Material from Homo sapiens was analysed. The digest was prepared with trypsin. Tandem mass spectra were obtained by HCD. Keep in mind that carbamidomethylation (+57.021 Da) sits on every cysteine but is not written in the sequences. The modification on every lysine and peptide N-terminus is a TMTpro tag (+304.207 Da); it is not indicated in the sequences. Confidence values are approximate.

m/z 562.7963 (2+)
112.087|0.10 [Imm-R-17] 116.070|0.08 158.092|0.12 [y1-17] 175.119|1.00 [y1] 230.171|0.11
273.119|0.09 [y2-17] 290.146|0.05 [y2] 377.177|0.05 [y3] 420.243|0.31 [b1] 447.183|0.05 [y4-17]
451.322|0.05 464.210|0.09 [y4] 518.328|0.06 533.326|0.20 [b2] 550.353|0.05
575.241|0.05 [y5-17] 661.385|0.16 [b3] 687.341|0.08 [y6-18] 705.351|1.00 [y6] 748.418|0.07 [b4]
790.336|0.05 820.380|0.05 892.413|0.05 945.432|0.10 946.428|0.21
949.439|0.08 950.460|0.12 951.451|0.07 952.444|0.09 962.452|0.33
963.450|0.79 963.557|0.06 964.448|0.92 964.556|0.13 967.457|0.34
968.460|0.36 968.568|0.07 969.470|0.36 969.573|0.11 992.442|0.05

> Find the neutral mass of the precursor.
1123.578 Da, the result of (m/z minus 1.00728) times 2.

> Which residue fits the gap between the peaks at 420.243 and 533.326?
The residue mass of leucine or isoleucine (L/I) is 113.084, which matches the gap of 113.083.

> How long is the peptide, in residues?
Its length is 7 residues.

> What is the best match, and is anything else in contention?
  DLQSSDR - high, 99%

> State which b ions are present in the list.
b1, b2, b3 and b4.

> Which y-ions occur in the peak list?
y1, y2, y3, y4 and y6.